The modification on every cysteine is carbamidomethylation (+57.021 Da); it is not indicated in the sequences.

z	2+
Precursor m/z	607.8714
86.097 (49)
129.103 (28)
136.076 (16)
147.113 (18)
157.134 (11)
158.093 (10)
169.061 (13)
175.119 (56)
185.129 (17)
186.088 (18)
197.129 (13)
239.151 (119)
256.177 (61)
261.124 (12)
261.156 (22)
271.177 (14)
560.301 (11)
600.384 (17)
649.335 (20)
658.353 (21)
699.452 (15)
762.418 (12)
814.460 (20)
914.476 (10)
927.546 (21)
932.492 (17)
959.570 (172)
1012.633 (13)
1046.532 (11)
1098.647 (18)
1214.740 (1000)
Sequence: VRPYVAGAILR 99%
Matched intensity: 86% | Bonds covered: 6 of 10 | From protein: phenylalanine--tRNA ligase (SMACR_05125, A0A8S8ZUV8) | Neutral mass: 1213.728 Da
Fragment ions: y1+ at 175.119, y6+ at 600.384, y7+ at 699.452, y9+ at 959.570, b2+ at 256.177, b8+ at 814.460, b9+ at 927.546, y1-NH3+ at 158.093, y2-NH3+ at 271.177, y10-NH3+ at 1098.647, b2-NH3+ at 239.151, p+ at 1214.740, Imm-L/I at 86.097, Imm-Y at 136.076

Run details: The sample is from Sordaria macrospora. Experimental condition: material: mycelium; medium: Sordaria Westergaard's medium with 50 nM biotin and 40 mg/L arginine; time: 4 days growth; treatment: biotin boost 10 µM, 30 min; extract: biotin affinity purification (Strep-Tactin). Digestion protease: trypsin. Data acquired on Q Exactive HF. Multiply charged fragments may be listed at their singly charged m/z, since the data were charge-deconvoluted.